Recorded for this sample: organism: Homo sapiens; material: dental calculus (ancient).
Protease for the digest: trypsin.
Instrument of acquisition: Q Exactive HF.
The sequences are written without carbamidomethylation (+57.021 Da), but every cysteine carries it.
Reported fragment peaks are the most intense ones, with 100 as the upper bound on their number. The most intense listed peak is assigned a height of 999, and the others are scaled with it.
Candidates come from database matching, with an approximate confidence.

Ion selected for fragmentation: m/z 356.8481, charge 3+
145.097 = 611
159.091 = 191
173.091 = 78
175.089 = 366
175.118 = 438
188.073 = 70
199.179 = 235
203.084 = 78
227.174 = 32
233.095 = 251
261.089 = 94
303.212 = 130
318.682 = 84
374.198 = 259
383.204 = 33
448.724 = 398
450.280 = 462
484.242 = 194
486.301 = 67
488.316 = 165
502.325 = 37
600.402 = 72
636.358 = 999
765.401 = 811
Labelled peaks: 175.118: y1, 303.212: y2, 450.280: y3, 636.358: y4, 318.682: y4++, 765.401: y5, 383.204: y5++, 448.724: y6++, 484.242: y7++, 173.091: b2, 374.198: y5-H2O++, 145.097: a2, 175.089: int(AM-CO), 203.084: int(AM), 233.095: int(ME-CO), 261.089: int(ME), 159.091: imm W
Top candidate: TAMEWFKR
Confidence: very strong, 99%
Chemical formula: C49H73N13O12S | Precursor error: +0.2 ppm | Intensity explained: 89% | Bond coverage: 7 of 7 | Order not fixed by the main ion series: none